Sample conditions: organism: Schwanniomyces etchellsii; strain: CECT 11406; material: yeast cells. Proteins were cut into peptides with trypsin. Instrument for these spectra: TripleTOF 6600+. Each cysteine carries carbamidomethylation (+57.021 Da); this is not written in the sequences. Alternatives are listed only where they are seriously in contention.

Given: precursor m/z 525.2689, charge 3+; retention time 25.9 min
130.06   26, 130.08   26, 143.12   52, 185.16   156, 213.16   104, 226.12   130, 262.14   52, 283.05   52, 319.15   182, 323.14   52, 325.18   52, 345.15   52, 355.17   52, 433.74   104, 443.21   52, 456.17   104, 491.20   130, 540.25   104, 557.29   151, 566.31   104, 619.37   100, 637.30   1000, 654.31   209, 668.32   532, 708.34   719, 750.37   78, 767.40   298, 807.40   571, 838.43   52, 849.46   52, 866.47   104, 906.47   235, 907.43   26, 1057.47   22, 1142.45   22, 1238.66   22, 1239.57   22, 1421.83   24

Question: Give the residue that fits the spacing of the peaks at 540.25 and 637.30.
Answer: Taking the difference yields 97.05, in agreement with proline (P), residue mass 97.05.

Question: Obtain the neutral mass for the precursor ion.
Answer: That works out to 1572.785 Da: (m/z − 1.00728) × 3.

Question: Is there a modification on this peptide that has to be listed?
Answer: No modifications to list.

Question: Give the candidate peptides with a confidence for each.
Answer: LVDDPQVVAPFMDK - confident

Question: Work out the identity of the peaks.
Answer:
- 185.16: a2
- 213.16: b2
- 226.12: internal PQ
- 262.14: y2
- 319.15: y5++
- 443.21: b4
- 491.20: internal PFMD
- 540.25: y4
- 557.29: y10-H2O++
- 637.30: y5
- 668.32: b6
- 708.34: y6
- 750.37: b7-NH3
- 767.40: b7
- 807.40: y7
- 866.47: b8
- 906.47: y8

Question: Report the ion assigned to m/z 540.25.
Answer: m/z 540.25 represents y4, namely the last 4 residues (FMDK), charge 1+.

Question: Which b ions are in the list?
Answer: b2, b4, b6, b7 and b8.

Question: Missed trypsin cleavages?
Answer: No missed sites.

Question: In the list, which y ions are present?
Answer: y2, y4, y5, y6, y7 and y8.